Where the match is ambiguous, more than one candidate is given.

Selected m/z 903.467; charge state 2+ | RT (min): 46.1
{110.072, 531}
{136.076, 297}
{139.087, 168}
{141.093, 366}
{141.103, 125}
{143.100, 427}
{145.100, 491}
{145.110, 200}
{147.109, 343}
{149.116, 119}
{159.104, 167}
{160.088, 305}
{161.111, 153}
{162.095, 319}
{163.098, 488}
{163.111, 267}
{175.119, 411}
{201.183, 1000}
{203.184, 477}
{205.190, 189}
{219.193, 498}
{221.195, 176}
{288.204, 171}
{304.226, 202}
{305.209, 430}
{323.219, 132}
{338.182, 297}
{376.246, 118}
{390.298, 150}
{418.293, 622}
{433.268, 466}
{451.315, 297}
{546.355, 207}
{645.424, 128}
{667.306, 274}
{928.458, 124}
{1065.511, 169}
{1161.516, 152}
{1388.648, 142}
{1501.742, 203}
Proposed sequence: [iTRAQ8plex]-QLVHELDEAEYR - 0.99
Modifications: an iTRAQ 8-plex tag on the N-terminus; Chemical formula: C72[13C]7H124N21[15N]O26; Calculated mass: 1804.9262 Da; Matched intensity: 23%; Precursor neutral mass: 1804.919 Da
Peak identities: [(110.072, "imm(H)"), (136.076, "imm(Y)"), (175.119, "y1"), (338.182, "y2"), (433.268, "b1"), (546.355, "b2"), (645.424, "b3"), (667.306, "y5"), (1161.516, "y9")]

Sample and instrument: Sample: Homo sapiens. Cleavage enzyme: trypsin. Analysis was carried out on Q Exactive.